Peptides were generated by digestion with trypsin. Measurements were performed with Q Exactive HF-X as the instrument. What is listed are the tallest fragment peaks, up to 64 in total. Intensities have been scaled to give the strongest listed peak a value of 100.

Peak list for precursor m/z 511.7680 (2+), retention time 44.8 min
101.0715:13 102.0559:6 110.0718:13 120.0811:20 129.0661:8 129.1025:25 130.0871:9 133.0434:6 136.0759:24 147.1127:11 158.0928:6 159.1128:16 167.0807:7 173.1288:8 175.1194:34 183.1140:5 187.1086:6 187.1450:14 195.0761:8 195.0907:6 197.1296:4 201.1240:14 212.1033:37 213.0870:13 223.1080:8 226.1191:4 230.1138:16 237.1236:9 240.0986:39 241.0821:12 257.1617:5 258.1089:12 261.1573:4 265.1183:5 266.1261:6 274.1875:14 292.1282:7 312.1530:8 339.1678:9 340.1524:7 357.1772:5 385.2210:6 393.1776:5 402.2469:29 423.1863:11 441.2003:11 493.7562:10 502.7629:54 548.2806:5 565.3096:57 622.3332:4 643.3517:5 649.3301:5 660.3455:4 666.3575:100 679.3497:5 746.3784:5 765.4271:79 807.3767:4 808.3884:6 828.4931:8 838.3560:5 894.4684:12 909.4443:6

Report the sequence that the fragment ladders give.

With m/z 511.7680 and charge 2+, the precursor has a neutral mass of 1021.521 Da.

For the y series, read from the C-terminus and start from water plus a proton (19.018):
y1 175.1194: +156.1016 = R
y2 274.1875: +99.0681 = V
y3 402.2469: +128.0594 = Q
y4 565.3096: +163.0627 = Y
y5 666.3575: +101.0479 = T
y6 765.4271: +99.0696 = V
y7 894.4684: +129.0413 = E
What remains between the final y ion and the whole peptide (MH+)? 128.06 = Q

b-ion ladder, read starting at the N-terminus, from a single proton (1.007):
b2 258.1089: +257.1016 = a gap that could be A + W, or C(+57.02) + P, or E + Q
b3 357.1772: +99.0683 = V

The matching sequence is QEVTYQVR, which has a calculated mass of 1021.519 Da.

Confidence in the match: very strong, 99%
Labelled peaks: 101.0715 is a1 | 102.0559 is imm. E | 136.0759 is imm. Y | 158.0928 is y1-NH3 | 173.1288 is int(VT-CO) | 175.1194 is y1 | 183.1140 is int(VT-H2O) | 201.1240 is int(VT) | 230.1138 is a2 | 237.1236 is int(TY-CO) | 240.0986 is b2-H2O | 241.0821 is b2-NH3 | 257.1617 is y2-NH3 | 258.1089 is b2 | 265.1183 is int(TY) | 274.1875 is y2 | 292.1282 is int(YQ) | 339.1678 is b3-H2O | 340.1524 is b3-NH3 | 357.1772 is b3 | 385.2210 is y3-NH3 | 393.1776 is int(TYQ) | 402.2469 is y3 | 441.2003 is b4-NH3 | 502.7629 is p-H2O++ | 548.2806 is y4-NH3 | 565.3096 is y4 | 649.3301 is y5-NH3 | 666.3575 is y5 | 765.4271 is y6 | 894.4684 is y7